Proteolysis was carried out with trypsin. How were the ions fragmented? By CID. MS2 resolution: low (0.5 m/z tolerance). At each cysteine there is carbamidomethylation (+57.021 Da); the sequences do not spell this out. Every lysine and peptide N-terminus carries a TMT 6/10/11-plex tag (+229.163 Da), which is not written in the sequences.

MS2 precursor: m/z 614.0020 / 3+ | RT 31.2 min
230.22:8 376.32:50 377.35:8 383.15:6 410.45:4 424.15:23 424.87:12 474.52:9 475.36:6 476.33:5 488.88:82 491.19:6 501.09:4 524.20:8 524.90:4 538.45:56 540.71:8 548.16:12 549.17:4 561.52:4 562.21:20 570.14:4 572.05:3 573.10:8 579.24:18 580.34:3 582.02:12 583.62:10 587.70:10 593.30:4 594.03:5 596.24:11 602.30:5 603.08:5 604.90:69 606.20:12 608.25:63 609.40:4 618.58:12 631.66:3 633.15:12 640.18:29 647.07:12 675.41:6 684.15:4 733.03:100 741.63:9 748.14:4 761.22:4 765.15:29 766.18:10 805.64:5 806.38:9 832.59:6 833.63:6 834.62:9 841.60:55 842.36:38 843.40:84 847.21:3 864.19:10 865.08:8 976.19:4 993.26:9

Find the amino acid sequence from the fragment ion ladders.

Precursor m/z 614.0020 at 3+ works out to 1838.984 Da neutral mass.

y ladder from the C-terminus, baseline water + proton = 19.018:
y1 376.32: +357.30 = K(+229.16)
y2 491.19: +114.87 = D
y3 548.16: +56.97 = G
y4 604.90: +56.74 = G
y5 765.15: +160.25 = C(+57.02)
y6 864.19: +99.04 = V
y7 993.26: +129.07 = E
MH+ minus the last y ion: 846.73 = a gap, left open

Sequence with mass gaps: {846.73}EVCGGDK.

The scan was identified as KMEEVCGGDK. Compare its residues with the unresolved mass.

846.73 Da is (tmt)-K(tmt)ME, whose residues add up to 846.504.
The whole peptide comes to 1838.984 Da, against 1838.984 measured.

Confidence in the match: 99%
Assigned peaks:
376.32,y1
377.35,y1 M+1
383.15,y5 2+
424.15,b3 2+ or y6-NH3 2+
488.88,b4 2+
491.19,y2
538.45,b5 2+
548.16,y3
549.17,y3 M+1
562.21,y8 2+
604.90,y4
608.25,prec-H2O 3+
647.07,b7 2+
675.41,b8 2+
733.03,b9 2+
765.15,y5
766.18,y5 M+1
864.19,y6
993.26,y7